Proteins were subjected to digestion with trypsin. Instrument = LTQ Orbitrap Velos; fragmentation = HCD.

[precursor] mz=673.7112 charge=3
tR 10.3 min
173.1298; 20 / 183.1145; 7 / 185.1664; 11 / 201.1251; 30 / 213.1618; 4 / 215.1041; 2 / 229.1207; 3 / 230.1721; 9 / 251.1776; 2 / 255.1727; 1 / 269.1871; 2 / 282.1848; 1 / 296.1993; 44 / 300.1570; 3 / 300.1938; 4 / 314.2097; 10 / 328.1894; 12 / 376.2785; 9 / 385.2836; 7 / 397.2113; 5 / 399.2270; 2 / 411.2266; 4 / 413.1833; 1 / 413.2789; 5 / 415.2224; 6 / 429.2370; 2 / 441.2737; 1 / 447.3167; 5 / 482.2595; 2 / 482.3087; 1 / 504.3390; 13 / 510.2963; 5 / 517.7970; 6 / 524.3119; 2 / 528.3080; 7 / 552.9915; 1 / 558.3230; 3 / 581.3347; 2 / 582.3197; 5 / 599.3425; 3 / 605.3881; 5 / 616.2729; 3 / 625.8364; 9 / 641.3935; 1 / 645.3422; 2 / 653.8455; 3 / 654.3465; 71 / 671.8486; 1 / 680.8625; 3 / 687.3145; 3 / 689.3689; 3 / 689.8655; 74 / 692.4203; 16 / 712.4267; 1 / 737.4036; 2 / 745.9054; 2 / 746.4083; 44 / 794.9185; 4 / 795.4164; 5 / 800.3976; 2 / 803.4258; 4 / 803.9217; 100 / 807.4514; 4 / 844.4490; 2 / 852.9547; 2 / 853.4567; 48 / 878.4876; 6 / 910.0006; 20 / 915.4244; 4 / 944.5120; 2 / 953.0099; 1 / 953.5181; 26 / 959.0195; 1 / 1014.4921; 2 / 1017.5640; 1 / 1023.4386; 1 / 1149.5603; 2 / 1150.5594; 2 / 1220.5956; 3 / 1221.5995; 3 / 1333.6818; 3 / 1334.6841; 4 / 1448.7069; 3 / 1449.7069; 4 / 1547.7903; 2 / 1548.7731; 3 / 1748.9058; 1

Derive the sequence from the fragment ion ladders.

In neutral form, the 3+ precursor at m/z 673.7112 has a mass of 2018.112 Da.

Series: y; read from: C-terminus; start: water plus a proton (19.018):
y1 376.2785: +357.2607 = K(+229.16)
y2 447.3167: +71.0382 = A
y3 504.3390: +57.0223 = G
y4 605.3881: +101.0491 = T
y5 692.4203: +87.0322 = S
y6 807.4514: +115.0311 = D
y7 878.4876: +71.0362 = A
From the end of the y ladder to the whole peptide (MH+): 1140.63 = a stretch of undetermined residues

The b ions, taken from the N-terminus, build up from a proton (1.007):
b2 201.1251: +200.1178 = a gap that may be L/I + S, or T + V (this step gives no order)
b3 314.2097: +113.0846 = L/I
b4 413.2789: +99.0692 = V
b5 528.3080: +115.0291 = D
b6 641.3935: +113.0855 = L/I
b7 712.4267: +71.0332 = A

Given the precursor mass, the b ion at 712.4267 and the y ion at 878.4876 break bonds that are 429.21 apart: a stretch of undetermined residues

Sequence with mass gaps: {200.1178}LVDLA{429.21}ADSTGAK[TMT6plex]. L stands for leucine or isoleucine, which have the same mass.

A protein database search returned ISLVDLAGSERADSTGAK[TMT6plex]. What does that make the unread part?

IS accounts for the 200.1178 gap (calc. 200.116).
GSER accounts for the 429.21 gap (calc. 429.197).
Calculated mass 2018.085 Da; observed 2018.112 Da.

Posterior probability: 99%
Explained peaks: a2+ (173.1298); b2-H2O+ (183.1145); internal LV-CO (185.1664); b2+ (201.1251); internal LV (213.1618); internal VD (215.1041); internal DL (229.1207); tag ion (230.1721); internal SLV-H2O (282.1848); b3-H2O+ (296.1993); internal DLA (300.1570); internal SLV (300.1938); b3+ (314.2097); internal LVD (328.1894); y1+ (376.2785); a4+ (385.2836); internal VDLA (399.2270); b4+ (413.2789); internal SLVD (415.2224); internal LVDL (441.2737); y2+ (447.3167); y3+ (504.3390); b5-H2O+ (510.2963); y8++ (517.7970); b5+ (528.3080); y9++ (582.3197); y4+ (605.3881); y10++ (625.8364); b6+ (641.3935); y11-H2O++ (645.3422); y11++ (654.3465); y12-H2O++ (680.8625); y12++ (689.8655); y5+ (692.4203); b7+ (712.4267); y13-H2O++ (737.4036); y13++ (746.4083); y14-H2O++ (794.9185); y14-NH3++ (795.4164); y14++ (803.9217); y6+ (807.4514); y15-H2O++ (844.4490); y15++ (853.4567); y7+ (878.4876); y16++ (910.0006); y17-H2O++ (944.5120); y17++ (953.5181); y8-NH3+ (1017.5640)